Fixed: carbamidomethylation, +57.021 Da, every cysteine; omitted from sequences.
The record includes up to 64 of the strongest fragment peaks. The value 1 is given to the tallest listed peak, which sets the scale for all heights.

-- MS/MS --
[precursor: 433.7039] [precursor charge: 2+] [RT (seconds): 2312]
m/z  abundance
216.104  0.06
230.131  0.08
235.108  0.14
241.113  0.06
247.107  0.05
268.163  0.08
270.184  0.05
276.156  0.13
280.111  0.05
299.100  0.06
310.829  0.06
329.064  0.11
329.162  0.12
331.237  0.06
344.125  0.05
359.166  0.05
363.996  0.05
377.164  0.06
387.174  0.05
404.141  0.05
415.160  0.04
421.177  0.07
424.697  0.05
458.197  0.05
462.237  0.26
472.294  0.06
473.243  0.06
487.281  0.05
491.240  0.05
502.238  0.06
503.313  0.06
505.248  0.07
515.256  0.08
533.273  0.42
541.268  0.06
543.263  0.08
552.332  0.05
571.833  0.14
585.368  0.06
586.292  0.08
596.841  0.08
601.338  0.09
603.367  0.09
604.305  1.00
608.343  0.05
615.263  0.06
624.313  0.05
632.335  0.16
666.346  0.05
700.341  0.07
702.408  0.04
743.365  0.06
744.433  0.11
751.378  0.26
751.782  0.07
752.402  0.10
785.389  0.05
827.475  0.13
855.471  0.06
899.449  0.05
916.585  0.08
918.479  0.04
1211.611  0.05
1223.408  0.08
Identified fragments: 276.156 [y2 +EK], 462.237 [y3 +W], 533.273 [y4 +A], 604.305 [y5 +A], 751.378 [y6 +F], 235.108 [a2], 424.697 [precursor-H2O²⁺], 329.162 [int AAW]
First choice: DFAAWEK
Assignment confidence: 98%
Mods: none | Molecular formula: C41H55N9O12 | Bonds covered: 5 of 6 | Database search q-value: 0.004 | Measured neutral mass: 865.393 Da | Stretches of unproven order: E6-K7

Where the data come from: Proteins were subjected to digestion with trypsin. Measurements were performed with timsTOF Pro as the instrument.